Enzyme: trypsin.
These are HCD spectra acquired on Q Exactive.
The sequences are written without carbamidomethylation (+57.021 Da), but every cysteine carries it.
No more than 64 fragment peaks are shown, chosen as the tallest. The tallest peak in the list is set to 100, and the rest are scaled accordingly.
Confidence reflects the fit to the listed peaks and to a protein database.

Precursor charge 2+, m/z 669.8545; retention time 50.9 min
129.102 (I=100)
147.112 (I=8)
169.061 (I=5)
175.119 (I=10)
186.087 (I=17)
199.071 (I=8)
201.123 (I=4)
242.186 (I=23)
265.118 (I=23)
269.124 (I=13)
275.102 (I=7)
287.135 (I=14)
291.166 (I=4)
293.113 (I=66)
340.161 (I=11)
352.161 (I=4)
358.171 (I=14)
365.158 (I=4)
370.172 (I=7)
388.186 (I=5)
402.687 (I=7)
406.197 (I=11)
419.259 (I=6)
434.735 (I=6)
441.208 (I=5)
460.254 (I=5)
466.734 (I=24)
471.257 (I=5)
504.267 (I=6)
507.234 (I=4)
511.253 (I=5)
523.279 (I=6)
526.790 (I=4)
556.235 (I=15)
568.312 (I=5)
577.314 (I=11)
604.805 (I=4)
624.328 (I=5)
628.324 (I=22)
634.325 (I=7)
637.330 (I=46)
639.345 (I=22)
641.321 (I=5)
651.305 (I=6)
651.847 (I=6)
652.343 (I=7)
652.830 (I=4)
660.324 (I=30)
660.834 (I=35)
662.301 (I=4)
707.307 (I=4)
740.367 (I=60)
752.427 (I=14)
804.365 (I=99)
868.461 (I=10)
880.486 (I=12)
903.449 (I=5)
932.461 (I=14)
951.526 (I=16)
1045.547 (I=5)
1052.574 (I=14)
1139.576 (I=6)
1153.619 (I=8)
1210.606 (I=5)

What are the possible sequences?
ANTTAQIGYGSKK (0.99)

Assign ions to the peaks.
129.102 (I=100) [y1-H2O]
147.112 (I=8) [y1]
169.061 (I=5) [b2-NH3]
175.119 (I=10) [unknown]
186.087 (I=17) [b2]
199.071 (I=8) [unknown]
201.123 (I=4) [unknown]
242.186 (I=23) [unknown]
265.118 (I=23) [unknown]
269.124 (I=13) [b3-H2O]
275.102 (I=7) [unknown]
287.135 (I=14) [b3]
291.166 (I=4) [unknown]
293.113 (I=66) [unknown]
340.161 (I=11) [unknown]
352.161 (I=4) [unknown]
358.171 (I=14) [unknown]
365.158 (I=4) [unknown]
370.172 (I=7) [b4-H2O]
388.186 (I=5) [b4]
402.687 (I=7) [unknown]
406.197 (I=11) [unknown]
419.259 (I=6) [y4]
434.735 (I=6) [unknown]
441.208 (I=5) [b5-H2O]
460.254 (I=5) [unknown]
466.734 (I=24) [unknown]
471.257 (I=5) [unknown]
504.267 (I=6) [unknown]
507.234 (I=4) [unknown]
511.253 (I=5) [unknown]
523.279 (I=6) [unknown]
526.790 (I=4) [y10^2]
556.235 (I=15) [unknown]
568.312 (I=5) [y11-H2O^2]
577.314 (I=11) [y11^2]
604.805 (I=4) [unknown]
624.328 (I=5) [unknown]
628.324 (I=22) [unknown]
634.325 (I=7) [unknown]
637.330 (I=46) [unknown]
639.345 (I=22) [y6]
641.321 (I=5) [unknown]
651.305 (I=6) [unknown]
651.847 (I=6) [unknown]
652.343 (I=7) [unknown]
652.830 (I=4) [unknown]
660.324 (I=30) [unknown]
660.834 (I=35) [unknown]
662.301 (I=4) [unknown]
707.307 (I=4) [unknown]
740.367 (I=60) [unknown]
752.427 (I=14) [y7]
804.365 (I=99) [unknown]
868.461 (I=10) [unknown]
880.486 (I=12) [y8]
903.449 (I=5) [unknown]
932.461 (I=14) [unknown]
951.526 (I=16) [y9]
1045.547 (I=5) [unknown]
1052.574 (I=14) [y10]
1139.576 (I=6) [unknown]
1153.619 (I=8) [y11]
1210.606 (I=5) [unknown]
Apparently also in the isolation window: EYIKPAEQGM(ox)R (2+, m/z 669.33): 175.12: y1, 293.11: b2, 406.20: b3, 507.23: y4, 804.37: y7, 932.46: y8, 1045.55: y9